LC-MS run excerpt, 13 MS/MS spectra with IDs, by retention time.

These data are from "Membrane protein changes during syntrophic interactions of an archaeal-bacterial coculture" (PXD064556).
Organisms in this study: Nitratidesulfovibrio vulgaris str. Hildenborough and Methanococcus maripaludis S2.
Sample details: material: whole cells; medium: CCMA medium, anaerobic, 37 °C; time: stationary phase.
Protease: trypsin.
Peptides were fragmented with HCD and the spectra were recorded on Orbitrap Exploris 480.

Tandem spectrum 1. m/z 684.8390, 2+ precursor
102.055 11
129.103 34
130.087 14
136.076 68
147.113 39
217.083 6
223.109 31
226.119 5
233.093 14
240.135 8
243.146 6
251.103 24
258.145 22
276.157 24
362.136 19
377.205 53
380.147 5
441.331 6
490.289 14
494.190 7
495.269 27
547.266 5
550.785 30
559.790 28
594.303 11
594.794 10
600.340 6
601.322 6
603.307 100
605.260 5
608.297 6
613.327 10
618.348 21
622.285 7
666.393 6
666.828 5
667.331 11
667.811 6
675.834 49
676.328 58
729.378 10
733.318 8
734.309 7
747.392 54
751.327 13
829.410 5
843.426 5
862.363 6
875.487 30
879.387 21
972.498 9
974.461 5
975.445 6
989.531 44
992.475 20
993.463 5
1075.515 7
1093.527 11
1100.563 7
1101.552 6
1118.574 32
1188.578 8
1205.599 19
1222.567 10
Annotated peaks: 147.113 -> y1, 276.157 -> y2, 377.205 -> y3, 490.289 -> y4, 618.348 -> y5, 747.392 -> y6, 875.487 -> y7, 989.531 -> y8, 495.269 -> y8^2+, 1118.574 -> y9, 559.790 -> y9^2+, 1205.599 -> y10, 603.307 -> y10^2+, 251.103 -> b2, 380.147 -> b3, 494.190 -> b4, 622.285 -> b5, 751.327 -> b6, 879.387 -> b7, 992.475 -> b8, 1093.527 -> b9, 547.266 -> b9^2+, 1222.567 -> b10, 129.103 -> y1-H2O, 130.087 -> y1-NH3, 258.145 -> y2-H2O, 600.340 -> y5-H2O, 601.322 -> y5-NH3, 729.378 -> y6-H2O, 972.498 -> y8-NH3, 1100.563 -> y9-H2O, 1101.552 -> y9-NH3, 550.785 -> y9-H2O^2+, 1188.578 -> y10-NH3, 594.303 -> y10-H2O^2+, 594.794 -> y10-NH3^2+, 233.093 -> b2-H2O, 362.136 -> b3-H2O, 605.260 -> b5-NH3, 733.318 -> b6-H2O, 734.309 -> b6-NH3, 862.363 -> b7-NH3, 974.461 -> b8-H2O, 975.445 -> b8-NH3, 1075.515 -> b9-H2O, 223.109 -> a2, 675.834 -> p-H2O^2+, 676.328 -> p-NH3^2+, 217.083 -> internal SE, 243.146 -> internal NK, 102.055 -> imm. E, 136.076 -> imm. Y
Best candidate: YSENKEQITEK (99%)
Protein match: Alanine--tRNA ligase (alaS, P61710)

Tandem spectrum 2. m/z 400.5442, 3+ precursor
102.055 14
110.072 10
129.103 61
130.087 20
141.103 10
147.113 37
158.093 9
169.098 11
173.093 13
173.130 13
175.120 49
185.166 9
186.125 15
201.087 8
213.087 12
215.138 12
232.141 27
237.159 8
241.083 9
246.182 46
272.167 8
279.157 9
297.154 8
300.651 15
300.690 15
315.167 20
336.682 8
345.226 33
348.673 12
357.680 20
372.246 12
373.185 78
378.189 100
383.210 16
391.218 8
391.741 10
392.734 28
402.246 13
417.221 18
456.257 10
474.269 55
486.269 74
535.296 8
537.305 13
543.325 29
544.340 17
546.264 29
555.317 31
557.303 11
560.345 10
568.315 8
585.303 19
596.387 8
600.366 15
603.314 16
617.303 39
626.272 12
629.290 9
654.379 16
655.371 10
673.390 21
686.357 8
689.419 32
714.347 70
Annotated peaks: 175.120 -> y1, 417.221 -> y3, 546.264 -> y4, 617.303 -> y5, 714.347 -> y6, 357.680 -> y6^2+, 373.185 -> b3, 486.269 -> b4, 158.093 -> y1-NH3, 348.673 -> y6-H2O^2+, 102.055 -> imm. E
Best candidate: RTDLPAENQR (99%)
Protein match: Protein HflC (DVU_0683, Q72E95)

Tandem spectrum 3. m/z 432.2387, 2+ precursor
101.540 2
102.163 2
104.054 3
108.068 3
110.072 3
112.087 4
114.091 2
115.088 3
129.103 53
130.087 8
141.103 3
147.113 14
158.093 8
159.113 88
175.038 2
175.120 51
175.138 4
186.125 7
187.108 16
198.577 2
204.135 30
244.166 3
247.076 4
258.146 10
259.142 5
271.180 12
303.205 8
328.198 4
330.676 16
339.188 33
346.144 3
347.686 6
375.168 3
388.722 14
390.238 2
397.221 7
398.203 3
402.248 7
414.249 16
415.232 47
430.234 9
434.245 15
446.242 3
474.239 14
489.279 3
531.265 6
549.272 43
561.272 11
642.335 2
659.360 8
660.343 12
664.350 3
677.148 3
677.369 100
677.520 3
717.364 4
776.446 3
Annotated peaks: 147.113 -> y1, 204.135 -> y2, 303.205 -> y3, 434.245 -> y4, 549.272 -> y5, 677.369 -> y6, 339.188 -> y6^2+, 776.446 -> y7, 388.722 -> y7^2+, 187.108 -> b2, 430.234 -> b4, 561.272 -> b5, 660.343 -> b6, 330.676 -> b6^2+, 717.364 -> b7, 129.103 -> y1-H2O, 130.087 -> y1-NH3, 186.125 -> y2-H2O, 531.265 -> y5-H2O, 659.360 -> y6-H2O, 642.335 -> b6-H2O, 159.113 -> a2, 247.076 -> internal DM, 346.144 -> internal DMV, 474.239 -> internal VKDM, 104.054 -> imm. M
Best candidate: SVKDMVGK (99%)
Protein match: Amino acid ABC transporter, amino acid-binding protein (DVU_0752, Q72E27)

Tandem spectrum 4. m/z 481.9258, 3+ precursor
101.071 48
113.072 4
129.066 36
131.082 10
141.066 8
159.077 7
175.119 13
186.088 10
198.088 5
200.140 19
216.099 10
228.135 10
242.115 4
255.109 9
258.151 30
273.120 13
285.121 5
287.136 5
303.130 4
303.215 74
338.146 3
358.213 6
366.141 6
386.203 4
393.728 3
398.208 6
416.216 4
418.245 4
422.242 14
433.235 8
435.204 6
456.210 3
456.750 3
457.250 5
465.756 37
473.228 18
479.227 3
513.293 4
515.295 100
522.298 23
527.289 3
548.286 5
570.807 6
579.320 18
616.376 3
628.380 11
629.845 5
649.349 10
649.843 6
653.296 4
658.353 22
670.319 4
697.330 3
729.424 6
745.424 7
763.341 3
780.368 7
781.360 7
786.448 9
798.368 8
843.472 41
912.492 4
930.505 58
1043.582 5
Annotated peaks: 175.119 -> y1, 303.215 -> y2, 418.245 -> y3, 515.295 -> y4, 258.151 -> y4^2+, 628.380 -> y5, 729.424 -> y6, 786.448 -> y7, 393.728 -> y7^2+, 843.472 -> y8, 422.242 -> y8^2+, 930.505 -> y9, 465.756 -> y9^2+, 1043.582 -> y10, 522.298 -> y10^2+, 579.320 -> y11^2+, 629.845 -> y12^2+, 658.353 -> y13^2+, 129.066 -> b2, 186.088 -> b3, 287.136 -> b4, 912.492 -> y9-H2O, 456.750 -> y9-H2O^2+, 513.293 -> y10-H2O^2+, 570.807 -> y11-NH3^2+, 649.349 -> y13-H2O^2+, 649.843 -> y13-NH3^2+, 697.330 -> b9-H2O, 101.071 -> a2, 131.082 -> internal GT-CO, 141.066 -> internal GT-H2O, 159.077 -> internal GT, 198.088 -> internal TN-H2O, 200.140 -> internal NL-CO, 216.099 -> internal TN, 228.135 -> internal NL, 255.109 -> internal GTN-H2O, 273.120 -> internal GTN, 303.130 -> internal SGGT, 386.203 -> internal GTNL, 416.216 -> internal TNLS
Best candidate: GAGTNLSGGTIPDKR (99%)
Protein match: Glycolate oxidase, subunit GlcD (glcD, Q726S9)

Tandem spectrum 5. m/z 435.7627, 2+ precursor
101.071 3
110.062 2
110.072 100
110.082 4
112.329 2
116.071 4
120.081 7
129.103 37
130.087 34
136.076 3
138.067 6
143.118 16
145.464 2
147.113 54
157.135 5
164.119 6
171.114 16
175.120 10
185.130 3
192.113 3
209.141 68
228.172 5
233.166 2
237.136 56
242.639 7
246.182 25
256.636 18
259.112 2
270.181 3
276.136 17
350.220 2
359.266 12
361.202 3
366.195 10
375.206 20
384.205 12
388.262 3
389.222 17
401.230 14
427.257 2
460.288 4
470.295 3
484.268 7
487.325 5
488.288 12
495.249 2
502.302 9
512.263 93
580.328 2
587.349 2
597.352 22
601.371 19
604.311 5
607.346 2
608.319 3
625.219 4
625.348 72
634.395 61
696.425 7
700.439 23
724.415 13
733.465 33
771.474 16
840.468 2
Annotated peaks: 147.113 -> y1, 246.182 -> y2, 359.266 -> y3, 487.325 -> y4, 634.395 -> y5, 733.465 -> y6, 237.136 -> b2, 384.205 -> b3, 512.263 -> b4, 256.636 -> b4^2+, 625.348 -> b5, 724.415 -> b6, 129.103 -> y1-H2O, 130.087 -> y1-NH3, 228.172 -> y2-H2O, 470.295 -> y4-NH3, 366.195 -> b3-H2O, 608.319 -> b5-NH3, 209.141 -> a2, 484.268 -> a4, 597.352 -> a5, 696.425 -> a6, 276.136 -> internal FQ, 375.206 -> internal VFQ, 389.222 -> internal FQI, 488.288 -> internal VFQI, 101.071 -> imm. Q, 110.072 -> imm. H, 120.081 -> imm. F
Best candidate: HVFQIVK (90%)
Protein match: HD domain/sensory box protein (DVU_1020, Q72DA9)

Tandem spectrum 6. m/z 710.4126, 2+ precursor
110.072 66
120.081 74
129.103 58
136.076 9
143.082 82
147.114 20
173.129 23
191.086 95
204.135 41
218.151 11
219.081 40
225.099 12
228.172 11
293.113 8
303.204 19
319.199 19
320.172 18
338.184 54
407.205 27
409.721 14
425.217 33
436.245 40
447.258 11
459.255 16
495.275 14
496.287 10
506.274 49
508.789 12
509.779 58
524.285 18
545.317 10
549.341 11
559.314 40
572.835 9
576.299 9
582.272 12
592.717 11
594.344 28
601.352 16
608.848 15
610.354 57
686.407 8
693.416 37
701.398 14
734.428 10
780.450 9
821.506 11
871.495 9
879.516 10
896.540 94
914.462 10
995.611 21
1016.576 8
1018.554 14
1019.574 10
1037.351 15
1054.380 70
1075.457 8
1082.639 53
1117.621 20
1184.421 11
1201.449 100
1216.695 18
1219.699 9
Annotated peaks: 204.135 -> y2, 303.204 -> y3, 549.341 -> y5, 686.407 -> y6, 896.540 -> y8, 995.611 -> y9, 1082.639 -> y10, 1219.699 -> y11, 610.354 -> y11^2+, 338.184 -> b3, 425.217 -> b4, 524.285 -> b5, 734.428 -> b7, 436.245 -> b8^2+, 1018.554 -> b9, 509.779 -> b9^2+, 1117.621 -> b10, 559.314 -> b10^2+, 1216.695 -> b11, 608.848 -> b11^2+, 879.516 -> y8-NH3, 601.352 -> y11-H2O^2+, 320.172 -> b3-H2O, 407.205 -> b4-H2O, 506.274 -> b5-H2O, 173.129 -> a2, 496.287 -> a5, 225.099 -> internal HS, 228.172 -> internal VK, 495.275 -> internal PLHF, 594.344 -> internal PLHFV, 693.416 -> internal PLHFVV, 110.072 -> imm. H, 120.081 -> imm. F
Best candidate: SLHSVPLHFVVKG (99%)
Protein match: Pancreas/duodenum homeobox protein 1 (DVU_1692, Q72BE4)

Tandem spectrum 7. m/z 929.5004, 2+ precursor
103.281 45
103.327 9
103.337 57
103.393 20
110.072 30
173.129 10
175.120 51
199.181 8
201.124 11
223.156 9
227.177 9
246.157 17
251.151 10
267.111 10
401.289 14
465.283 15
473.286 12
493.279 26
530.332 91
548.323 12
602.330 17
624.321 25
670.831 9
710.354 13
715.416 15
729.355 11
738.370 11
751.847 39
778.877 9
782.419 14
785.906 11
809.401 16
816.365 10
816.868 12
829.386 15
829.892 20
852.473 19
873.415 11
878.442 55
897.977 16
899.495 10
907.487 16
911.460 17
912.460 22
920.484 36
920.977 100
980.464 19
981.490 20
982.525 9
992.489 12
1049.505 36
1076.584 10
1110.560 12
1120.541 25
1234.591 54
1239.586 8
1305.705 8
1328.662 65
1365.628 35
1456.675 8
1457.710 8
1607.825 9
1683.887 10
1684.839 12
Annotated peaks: 175.120 -> y1, 401.289 -> y3, 530.332 -> y4, 782.419 -> y6, 911.460 -> y7, 1076.584 -> b10, 1328.662 -> b12, 1457.710 -> b13, 729.355 -> b13^2+, 785.906 -> b14^2+, 1683.887 -> b15, 1305.705 -> y11-NH3, 920.484 -> p-H2O^2+, 920.977 -> p-NH3^2+, 110.072 -> imm. H
Best candidate: LTASYAALREHDELLR (90%)
Protein match: Glycosyltransferase (DVU_1891, Q72AU9)
Apparently also in the isolation window: SLTTDTEEEHIEANLR/2 at m/z 929.45, with 201.124 -> b2, 473.286 -> y4, 602.330 -> y5, 715.416 -> y6, 852.473 -> y7, 1110.560 -> y9

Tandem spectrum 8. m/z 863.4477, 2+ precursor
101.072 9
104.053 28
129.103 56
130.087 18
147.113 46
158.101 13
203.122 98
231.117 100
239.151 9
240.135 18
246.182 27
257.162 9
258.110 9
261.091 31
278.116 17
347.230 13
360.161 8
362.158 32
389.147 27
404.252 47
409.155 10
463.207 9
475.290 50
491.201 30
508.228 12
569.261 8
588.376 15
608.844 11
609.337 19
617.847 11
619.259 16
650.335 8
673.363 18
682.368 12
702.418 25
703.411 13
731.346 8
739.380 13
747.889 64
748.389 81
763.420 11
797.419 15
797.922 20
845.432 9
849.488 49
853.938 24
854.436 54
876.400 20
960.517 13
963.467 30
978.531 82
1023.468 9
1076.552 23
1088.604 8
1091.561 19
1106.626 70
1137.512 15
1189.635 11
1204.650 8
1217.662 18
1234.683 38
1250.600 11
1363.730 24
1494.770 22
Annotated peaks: 147.113 -> y1, 246.182 -> y2, 347.230 -> y3, 404.252 -> y4, 475.290 -> y5, 588.376 -> y6, 702.418 -> y7, 849.488 -> y8, 978.531 -> y9, 1106.626 -> y10, 1234.683 -> y11, 617.847 -> y11^2+, 1363.730 -> y12, 682.368 -> y12^2+, 1494.770 -> y13, 747.889 -> y13^2+, 797.419 -> y14^2+, 231.117 -> b2, 362.158 -> b3, 491.201 -> b4, 619.259 -> b5, 876.400 -> b7, 1023.468 -> b8, 1137.512 -> b9, 569.261 -> b9^2+, 1250.600 -> b10, 129.103 -> y1-H2O, 130.087 -> y1-NH3, 960.517 -> y9-H2O, 1217.662 -> y11-NH3, 608.844 -> y11-H2O^2+, 609.337 -> y11-NH3^2+, 673.363 -> y12-H2O^2+, 739.380 -> y13-NH3^2+, 731.346 -> b13-H2O^2+, 203.122 -> a2, 463.207 -> a4, 853.938 -> p-H2O^2+, 854.436 -> p-NH3^2+, 257.162 -> internal QK, 258.110 -> internal EQ, 261.091 -> internal ME, 360.161 -> internal VME, 101.072 -> imm. Q, 104.053 -> imm. M, 748.389 -> y13^2+ isotope, 797.922 -> y14^2+ isotope
Best candidate: MVMEQKEFNIAGTVK isolated at M+1 (90%)

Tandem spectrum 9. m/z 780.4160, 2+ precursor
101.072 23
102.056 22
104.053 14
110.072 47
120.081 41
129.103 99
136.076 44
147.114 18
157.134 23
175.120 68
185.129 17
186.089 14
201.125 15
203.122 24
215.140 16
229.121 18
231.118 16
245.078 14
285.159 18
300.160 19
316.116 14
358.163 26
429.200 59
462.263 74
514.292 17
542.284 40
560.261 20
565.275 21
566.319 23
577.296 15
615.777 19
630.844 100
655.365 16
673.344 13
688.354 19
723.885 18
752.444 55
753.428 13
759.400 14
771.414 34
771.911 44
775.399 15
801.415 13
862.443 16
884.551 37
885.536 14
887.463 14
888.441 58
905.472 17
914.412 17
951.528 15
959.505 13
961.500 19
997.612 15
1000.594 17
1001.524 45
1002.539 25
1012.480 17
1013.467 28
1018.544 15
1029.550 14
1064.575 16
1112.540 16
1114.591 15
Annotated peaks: 175.120 -> y1, 462.263 -> y3, 577.296 -> y4, 905.472 -> y7, 1018.544 -> y8, 566.319 -> y9^2+, 630.844 -> y10^2+, 688.354 -> y11^2+, 723.885 -> y12^2+, 185.129 -> b2, 300.160 -> b3, 429.200 -> b4, 542.284 -> b5, 655.365 -> b6, 560.261 -> y4-NH3, 673.344 -> y5-NH3, 801.415 -> y6-NH3, 887.463 -> y7-H2O, 888.441 -> y7-NH3, 1001.524 -> y8-NH3, 1114.591 -> y9-NH3, 157.134 -> a2, 514.292 -> a5, 771.414 -> p-H2O^2+, 771.911 -> p-NH3^2+, 201.125 -> internal IS, 229.121 -> internal ID, 245.078 -> internal DE, 316.116 -> internal ADE, 358.163 -> internal DEI, 101.072 -> imm. Q, 102.056 -> imm. E, 104.053 -> imm. M
Best candidate: IADEIISQIDRMR (99%)
Protein match: Sensory box protein (DVU_2590, Q728L3)

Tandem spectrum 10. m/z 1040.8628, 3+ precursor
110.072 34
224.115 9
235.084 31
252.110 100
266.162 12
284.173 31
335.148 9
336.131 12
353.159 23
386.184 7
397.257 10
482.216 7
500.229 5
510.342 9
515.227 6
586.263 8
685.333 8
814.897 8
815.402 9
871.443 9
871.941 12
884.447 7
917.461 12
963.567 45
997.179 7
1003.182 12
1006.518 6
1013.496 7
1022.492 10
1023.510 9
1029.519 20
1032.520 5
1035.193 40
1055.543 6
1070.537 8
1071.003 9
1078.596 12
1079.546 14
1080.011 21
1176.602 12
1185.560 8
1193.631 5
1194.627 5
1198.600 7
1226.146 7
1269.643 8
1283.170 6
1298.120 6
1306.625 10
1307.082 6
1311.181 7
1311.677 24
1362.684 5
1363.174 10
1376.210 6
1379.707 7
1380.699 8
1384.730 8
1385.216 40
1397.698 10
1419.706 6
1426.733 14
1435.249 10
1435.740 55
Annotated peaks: 284.173 -> y2, 397.257 -> y3, 510.342 -> y4, 963.567 -> y8, 1078.596 -> y9, 1193.631 -> y10, 1379.707 -> y11, 1311.181 -> y22^2+, 1384.730 -> y23^2+, 1435.249 -> y24^2+, 252.110 -> b2, 353.159 -> b3, 500.229 -> b4, 814.897 -> b14^2+, 871.443 -> b15^2+, 266.162 -> y2-H2O, 1176.602 -> y10-NH3, 1362.684 -> y11-NH3, 1376.210 -> y23-NH3^2+, 1426.733 -> y24-NH3^2+, 235.084 -> b2-NH3, 335.148 -> b3-H2O, 336.131 -> b3-NH3, 482.216 -> b4-H2O, 1071.003 -> b18-NH3^2+, 224.115 -> a2, 1035.193 -> p-NH3^3+, 386.184 -> internal HTF, 110.072 -> imm. H, 815.402 -> b14^2+ isotope, 871.941 -> b15^2+ isotope, 1194.627 -> y10 isotope, 1380.699 -> y11 isotope
Best candidate: NHTFGNVLERPFSEIWDDPNIELLHK (90%)
Protein match: Pre-heme d1 synthase (DVU_0857, Q72DS2)

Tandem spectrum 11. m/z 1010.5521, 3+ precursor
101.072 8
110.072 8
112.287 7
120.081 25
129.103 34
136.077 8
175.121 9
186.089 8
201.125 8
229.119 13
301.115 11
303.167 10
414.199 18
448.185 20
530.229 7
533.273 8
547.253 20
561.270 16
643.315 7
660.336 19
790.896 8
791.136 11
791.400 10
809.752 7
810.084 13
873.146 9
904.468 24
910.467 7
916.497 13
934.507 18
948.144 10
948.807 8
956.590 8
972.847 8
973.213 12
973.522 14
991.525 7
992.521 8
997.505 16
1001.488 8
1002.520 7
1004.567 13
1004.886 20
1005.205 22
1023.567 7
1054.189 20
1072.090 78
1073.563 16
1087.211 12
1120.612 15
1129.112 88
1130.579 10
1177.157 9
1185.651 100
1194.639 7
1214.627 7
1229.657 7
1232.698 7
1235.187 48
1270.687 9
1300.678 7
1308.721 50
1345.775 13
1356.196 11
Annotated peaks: 175.121 -> y1, 956.590 -> y9, 916.497 -> y16^2+, 1023.567 -> y18^2+, 1072.090 -> y19^2+, 1129.112 -> y20^2+, 1185.651 -> y21^2+, 1235.187 -> y22^2+, 1308.721 -> y23^2+, 934.507 -> y25^3+, 972.847 -> y26^3+, 229.119 -> b2, 414.199 -> b4, 561.270 -> b5, 660.336 -> b6, 1120.612 -> y20-NH3^2+, 1177.157 -> y21-NH3^2+, 643.315 -> b6-NH3, 201.125 -> a2, 533.273 -> a5, 1004.886 -> p-NH3^3+, 186.089 -> internal GQ, 301.115 -> internal DGQ, 448.185 -> internal DGQF, 101.072 -> imm. Q, 120.081 -> imm. F
Best candidate: IDGQFVINPTIKEMERSDLNIVLAASR (90%)
Protein match: Polyribonucleotide nucleotidyltransferase (pnp, Q72ER6)

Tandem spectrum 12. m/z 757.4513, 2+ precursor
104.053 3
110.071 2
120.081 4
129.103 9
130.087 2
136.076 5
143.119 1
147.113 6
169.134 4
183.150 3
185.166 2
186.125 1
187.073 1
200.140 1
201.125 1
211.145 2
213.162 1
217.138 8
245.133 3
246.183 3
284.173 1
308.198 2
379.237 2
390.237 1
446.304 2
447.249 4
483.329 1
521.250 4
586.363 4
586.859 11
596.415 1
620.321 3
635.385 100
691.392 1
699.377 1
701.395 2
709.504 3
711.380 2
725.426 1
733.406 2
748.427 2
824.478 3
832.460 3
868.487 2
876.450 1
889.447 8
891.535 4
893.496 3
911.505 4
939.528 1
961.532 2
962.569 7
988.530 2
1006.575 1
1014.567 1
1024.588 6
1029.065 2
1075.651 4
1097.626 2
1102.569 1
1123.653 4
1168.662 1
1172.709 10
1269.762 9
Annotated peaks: 147.113 -> y1, 246.183 -> y2, 446.304 -> y4, 891.535 -> y8, 962.569 -> y9, 1075.651 -> y10, 1172.709 -> y11, 586.859 -> y11^2+, 1269.762 -> y12, 635.385 -> y12^2+, 245.133 -> b2, 129.103 -> y1-H2O, 130.087 -> y1-NH3, 217.138 -> a2, 183.150 -> internal PL-CO, 185.166 -> internal LV-CO, 201.125 -> internal IS, 211.145 -> internal PL, 213.162 -> internal LV, 308.198 -> internal PPL, 379.237 -> internal PPLA, 104.053 -> imm. M, 120.081 -> imm. F
Best candidate: IMPPLAGQFISLVK (99%)
Protein match: Putative glutamine transport system permease protein GlnP (DVU_0967, Q72DG2)

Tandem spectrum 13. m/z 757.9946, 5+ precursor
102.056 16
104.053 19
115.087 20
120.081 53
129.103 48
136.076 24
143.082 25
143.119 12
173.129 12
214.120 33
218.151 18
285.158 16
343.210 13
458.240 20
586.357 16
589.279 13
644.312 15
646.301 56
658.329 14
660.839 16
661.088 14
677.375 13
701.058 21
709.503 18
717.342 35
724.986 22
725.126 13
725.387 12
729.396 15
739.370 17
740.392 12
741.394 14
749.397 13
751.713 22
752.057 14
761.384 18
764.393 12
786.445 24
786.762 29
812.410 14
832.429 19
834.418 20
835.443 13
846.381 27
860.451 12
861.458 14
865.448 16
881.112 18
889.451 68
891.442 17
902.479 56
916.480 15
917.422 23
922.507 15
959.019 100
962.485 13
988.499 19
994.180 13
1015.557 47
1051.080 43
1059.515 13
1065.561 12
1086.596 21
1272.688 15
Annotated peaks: 343.210 -> y3, 458.240 -> y4, 589.279 -> y5, 646.301 -> y6, 717.342 -> y7, 846.381 -> y8, 917.422 -> y9, 749.397 -> b8, 902.479 -> b17^2+, 959.019 -> b18^2+, 1015.557 -> b19^2+, 677.375 -> b19^3+, 1051.080 -> b20^2+, 701.058 -> b20^3+, 1086.596 -> b21^2+, 832.429 -> b9-H2O, 214.120 -> internal AAA, 285.158 -> internal AAAA, 102.056 -> imm. E, 104.053 -> imm. M
Best candidate: AGALDHLATLLEQRQDAILAANAADLAAAAEAGMDAPR (90%)
Protein match: Gamma-glutamyl phosphate reductase (proA, Q72AN9)